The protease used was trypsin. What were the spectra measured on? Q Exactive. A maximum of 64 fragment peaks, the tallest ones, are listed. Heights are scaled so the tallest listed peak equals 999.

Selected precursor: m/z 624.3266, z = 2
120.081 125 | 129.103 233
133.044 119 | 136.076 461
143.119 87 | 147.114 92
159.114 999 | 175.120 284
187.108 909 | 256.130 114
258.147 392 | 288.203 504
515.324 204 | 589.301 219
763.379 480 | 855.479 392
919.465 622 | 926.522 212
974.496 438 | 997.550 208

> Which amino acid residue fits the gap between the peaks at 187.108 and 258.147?
The distance between the peaks is 71.039, which fits the residue mass of alanine (A), 71.037.

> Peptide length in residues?
Peptide length = 12 residues.

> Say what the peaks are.
159.114 (a2) | 175.120 (y1) | 187.108 (b2) | 258.147 (b3) | 288.203 (y2) | 763.379 (y6) | 919.465 (y8) | 997.550 (y10-CH4SO)

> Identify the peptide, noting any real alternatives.
SVAAGVNVM[Oxidation]DLR 0.99

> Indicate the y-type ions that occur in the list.
y1, y2, y6 and y8.

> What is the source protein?
Chaperonin CPN60-like 2, mitochondrial (At3g13860, Q93ZM7), residues 136 to 147 (other genes whose proteins hold it: 3).

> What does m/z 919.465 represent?
The signal at m/z 919.465 corresponds to y8, namely the last 8 residues (GVNVMDLR), charge 1+.